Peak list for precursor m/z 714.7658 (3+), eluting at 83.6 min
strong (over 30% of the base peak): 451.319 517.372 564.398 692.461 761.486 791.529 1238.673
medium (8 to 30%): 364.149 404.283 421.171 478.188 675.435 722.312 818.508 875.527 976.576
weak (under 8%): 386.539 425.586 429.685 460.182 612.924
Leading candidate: (tmtpro)-VLPFGGTFDLVQLK(tmtpro), 99%
Chemical formula: C90[13C]14H166N18[15N]4O25
Calculated mass: 2141.2746 Da
Error: +0.5 ppm
Matched intensity: 77%
Bonds covered: 10 of 13
Source protein: 5'-nucleotidase (NT5E, P21589)
Location: 414-427
Specificity: one end was not made by the enzyme
Order not fixed by the main ion series: L2-F4, F8-D9
What each peak is: y1 at 451.319, y2 at 564.398, y3 at 692.461, y4 at 791.529, b1 at 404.283, b4 at 761.486, b5 at 818.508, b6 at 875.527, b7 at 976.576, b9 at 1238.673, y3-NH3 at 675.435, int TFD at 364.149, int GTFD at 421.171

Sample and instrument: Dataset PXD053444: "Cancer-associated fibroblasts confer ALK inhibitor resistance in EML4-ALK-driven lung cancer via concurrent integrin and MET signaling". The material is from Homo sapiens. The sample: run type: fraction series; extract: whole proteome (no phospho-enrichment); tmt channels: vehicle (DMSO) or ALK inhibitor (AL1), monoculture or coculture with fibroblasts, 4 replicates each; fraction: 07. Cleaved with trypsin. Instrument: Q Exactive.